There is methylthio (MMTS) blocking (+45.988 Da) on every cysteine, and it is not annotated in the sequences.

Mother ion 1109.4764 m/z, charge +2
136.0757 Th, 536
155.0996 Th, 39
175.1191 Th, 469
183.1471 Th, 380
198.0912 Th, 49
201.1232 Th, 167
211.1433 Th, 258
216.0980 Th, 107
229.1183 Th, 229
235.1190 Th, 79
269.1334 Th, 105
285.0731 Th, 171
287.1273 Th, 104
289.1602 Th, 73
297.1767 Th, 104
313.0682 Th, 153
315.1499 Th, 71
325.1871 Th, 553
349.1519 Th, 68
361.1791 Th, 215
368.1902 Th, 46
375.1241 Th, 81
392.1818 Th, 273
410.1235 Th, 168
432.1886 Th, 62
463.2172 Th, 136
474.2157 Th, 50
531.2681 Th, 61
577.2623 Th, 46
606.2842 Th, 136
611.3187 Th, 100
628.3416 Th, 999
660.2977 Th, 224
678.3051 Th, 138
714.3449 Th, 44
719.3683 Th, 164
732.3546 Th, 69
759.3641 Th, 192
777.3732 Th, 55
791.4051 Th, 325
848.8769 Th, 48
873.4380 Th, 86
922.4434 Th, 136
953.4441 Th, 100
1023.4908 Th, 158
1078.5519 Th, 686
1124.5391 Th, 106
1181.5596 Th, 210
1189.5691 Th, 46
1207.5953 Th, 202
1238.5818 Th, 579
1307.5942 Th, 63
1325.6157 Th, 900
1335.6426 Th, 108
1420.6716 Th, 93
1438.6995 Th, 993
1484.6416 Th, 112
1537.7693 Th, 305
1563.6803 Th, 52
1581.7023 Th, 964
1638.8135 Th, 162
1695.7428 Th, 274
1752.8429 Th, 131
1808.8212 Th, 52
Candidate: CYPINPCQEPYVLTSENR
ID confidence: confident, 99%
Modifications: only the fixed ones
Precursor error: +0.9 ppm
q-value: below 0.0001
From protein: EGF-containing fibulin-like extracellular matrix protein 1 (EFEMP1, A0A8V0Z8C5)
Residues whose order the peaks leave open: C1-Y2, P10-V12, T14-E16
Ions assigned: imm. Y at 136.0757 | y_1 at 175.1191 | a_2 at 285.0731 | y_2 at 289.1602 | b_2 at 313.0682 | PIN internal at 325.1871 | b_3 at 410.1235 | y_9-NH3 2+ at 531.2681 | y_5 at 606.2842 | y_6 at 719.3683 | y_16 2+ at 953.4441 | y_9 at 1078.5519 | y_10 at 1207.5953 | y_11 at 1335.6426 | y_12 at 1484.6416 | y_13-H2O at 1563.6803 | y_13 at 1581.7023 | y_14 at 1695.7428 | y_15 at 1808.8212
Likely also present: DLYANTVLSGGTTMYPGIADR, 2+, precursor 1108.04. Ions: b_2 at 229.1183 | b_3 at 392.1818 | b_4 at 463.2172 | b_5 at 577.2623 | y_6 at 628.3416 | b_6 at 678.3051 | b_7 at 777.3732 | y_7 at 791.4051 | y_8 at 922.4434 | y_9 at 1023.4908 | y_10 at 1124.5391 | y_11 at 1181.5596 | y_12 at 1238.5818 | y_13 at 1325.6157 | y_14 at 1438.6995 | y_15 at 1537.7693 | y_16 at 1638.8135

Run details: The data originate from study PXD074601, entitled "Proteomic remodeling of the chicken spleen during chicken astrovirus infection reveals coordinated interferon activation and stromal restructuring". Sample: Gallus gallus. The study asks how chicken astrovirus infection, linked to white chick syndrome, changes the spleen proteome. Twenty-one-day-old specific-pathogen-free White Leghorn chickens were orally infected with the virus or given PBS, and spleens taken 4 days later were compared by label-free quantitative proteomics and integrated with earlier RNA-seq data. The digestion used trypsin. MS instrument: Q Exactive.